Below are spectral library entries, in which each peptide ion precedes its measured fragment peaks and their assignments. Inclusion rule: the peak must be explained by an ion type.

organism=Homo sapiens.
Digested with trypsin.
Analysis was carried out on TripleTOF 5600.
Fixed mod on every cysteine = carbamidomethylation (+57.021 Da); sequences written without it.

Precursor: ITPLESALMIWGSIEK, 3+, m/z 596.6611
86.095	31	imm(L/I)
104.053	22	imm(M)
187.144	29	a2
215.136	14	b2
276.161	22	y2
340.189	42	PLE internal
389.245	18	y3
441.236	14	TPLE internal
444.222	18	IWGS internal
498.255	18	PLESA internal
533.284	100	y5
611.336	53	PLESAL internal
682.360	14	y12++
694.376	18	b7-H2O
712.375	26	b7
719.368	72	y6
825.482	74	b8
956.525	64	b9
963.511	31	y8
1076.560	14	y9
1363.682	32	y12
1476.772	15	y13
Match probability: 0.99

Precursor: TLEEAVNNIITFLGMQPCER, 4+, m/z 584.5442
86.098	26	imm(L/I)
101.072	6	imm(Q)
104.054	7	imm(M)
120.079	13	imm(F)
175.120	6	y1
187.143	16	a2
197.129	8	b2-H2O
215.142	10	b2
249.125	7	TF internal
281.123	5	y4++
318.182	7	FLG internal
464.187	9	y3
544.266	7	b5
561.250	100	y4
643.326	10	b6
689.313	14	y5
820.357	7	y6
838.409	5	y14-NH3++
854.391	7	b8-NH3
860.338	9	y7-NH3
871.418	15	b8
877.359	35	y7
984.497	5	b9
990.451	12	y8
1137.507	11	y9
1238.587	9	y10
Match probability: 0.99

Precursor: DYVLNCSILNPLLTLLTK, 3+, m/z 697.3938
86.097	16	imm(L/I)
87.057	4	imm(N)
183.150	9	PL-CO internal
211.143	6	PL internal
228.137	10	LN internal
248.163	10	y2
251.105	68	a2
275.082	11	NC internal
279.099	54	b2
324.232	8	PLL internal
325.186	4	LNP internal
361.242	8	y3
378.170	30	b3
425.279	9	PLLT internal
449.807	19	y8++
474.242	5	CSIL internal
474.328	4	y4
491.253	5	b4
506.827	4	y9++
575.368	11	y5
588.273	5	b5-NH3
605.305	7	b5
688.469	42	y6
765.335	5	b6
801.548	16	y7
898.607	100	y8
947.430	13	b8-H2O
965.435	5	b8
1012.635	21	y9
1125.710	7	y10
1192.595	5	b10
1325.833	5	y12
Match probability: 0.99

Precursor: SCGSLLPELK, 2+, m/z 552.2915
86.099	12	imm(L/I)
220.075	8	a2
248.070	32	b2
260.196	18	y2
340.189	16	LPE internal
374.115	13	b4-H2O
392.127	6	b4
468.280	16	y4-H2O
486.298	100	y4
508.772	7	y9++
543.282	9	precursor-H2O++
600.285	7	b6-H2O
712.474	22	y6
856.506	68	y8
Match probability: 0.99